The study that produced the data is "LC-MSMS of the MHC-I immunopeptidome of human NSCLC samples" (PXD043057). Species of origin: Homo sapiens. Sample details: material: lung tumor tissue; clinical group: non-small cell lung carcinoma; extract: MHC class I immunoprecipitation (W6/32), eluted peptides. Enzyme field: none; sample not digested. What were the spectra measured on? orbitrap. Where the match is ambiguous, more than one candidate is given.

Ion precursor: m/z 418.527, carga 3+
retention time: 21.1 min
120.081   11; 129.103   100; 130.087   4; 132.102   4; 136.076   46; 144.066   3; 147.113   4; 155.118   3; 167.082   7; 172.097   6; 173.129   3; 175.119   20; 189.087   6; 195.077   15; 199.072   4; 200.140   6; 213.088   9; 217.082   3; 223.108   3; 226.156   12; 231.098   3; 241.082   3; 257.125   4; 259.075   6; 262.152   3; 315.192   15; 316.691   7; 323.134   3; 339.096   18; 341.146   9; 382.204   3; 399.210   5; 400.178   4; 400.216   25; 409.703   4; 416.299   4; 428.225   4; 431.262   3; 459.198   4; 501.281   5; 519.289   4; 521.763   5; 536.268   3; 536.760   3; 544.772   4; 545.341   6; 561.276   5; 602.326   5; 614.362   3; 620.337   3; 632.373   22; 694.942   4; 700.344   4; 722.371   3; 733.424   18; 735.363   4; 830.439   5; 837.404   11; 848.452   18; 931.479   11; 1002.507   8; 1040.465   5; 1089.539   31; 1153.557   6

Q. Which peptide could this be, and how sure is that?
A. EEM(ox)DTSERKI
Posterior probability: 0.99

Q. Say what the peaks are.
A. 132.102 -> y1; 416.299 -> y3; 545.341 -> y4; 632.373 -> y5; 316.691 -> y5^2; 733.424 -> y6; 848.452 -> y7; 200.140 -> y3-NH3^2; 614.362 -> y5-H2O; 830.439 -> y7-H2O; 241.082 -> b2-H2O; 231.098 -> a2

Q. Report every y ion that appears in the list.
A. y1, y3, y4, y5, y6 and y7.

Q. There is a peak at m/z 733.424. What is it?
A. m/z 733.424: y6, the last 6 residues (TSERKI), charge 1+.